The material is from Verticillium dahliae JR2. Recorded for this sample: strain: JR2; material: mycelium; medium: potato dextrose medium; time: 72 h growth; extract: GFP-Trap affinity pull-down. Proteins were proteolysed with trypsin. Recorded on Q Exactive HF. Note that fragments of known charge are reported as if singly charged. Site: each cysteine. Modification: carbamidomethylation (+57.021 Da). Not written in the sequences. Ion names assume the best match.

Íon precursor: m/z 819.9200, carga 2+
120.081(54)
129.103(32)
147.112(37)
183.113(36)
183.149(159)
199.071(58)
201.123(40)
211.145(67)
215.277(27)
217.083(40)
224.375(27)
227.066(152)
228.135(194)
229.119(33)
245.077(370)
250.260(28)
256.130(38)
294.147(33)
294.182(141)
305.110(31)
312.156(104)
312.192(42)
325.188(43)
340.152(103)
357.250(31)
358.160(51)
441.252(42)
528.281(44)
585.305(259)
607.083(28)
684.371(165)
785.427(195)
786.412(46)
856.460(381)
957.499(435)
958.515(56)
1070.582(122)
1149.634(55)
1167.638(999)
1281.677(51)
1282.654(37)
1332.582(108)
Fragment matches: 147.11 (y1), 294.18 (y2), 441.25 (y3), 528.28 (y4), 585.31 (y5), 684.37 (y6), 785.43 (y7), 856.46 (y8), 957.50 (y9), 1070.58 (y10), 1167.64 (y11), 1281.68 (y12), 245.08 (b2), 358.16 (b3), 129.10 (y1-H2O), 1149.63 (y11-H2O), 227.07 (b2-H2O), 340.15 (b3-H2O), 217.08 (a2), 183.11 (int. TV-H2O), 183.15 (int. PL-CO), 201.12 (int. TV), 211.15 (int. PL), 228.14 (int. IN), 229.12 (int. DI), 312.19 (int. PLT), 325.19 (int. INP), 120.08 (immonium F)
ID: EDINPLTATVGSFFK (0.99)
Formula: C75H115N17O24; Monoisotopic mass: 1637.8301 Da; Precursor error: -2.8 ppm; Share of listed intensity explained: 87%; Bonds covered: 13 of 14; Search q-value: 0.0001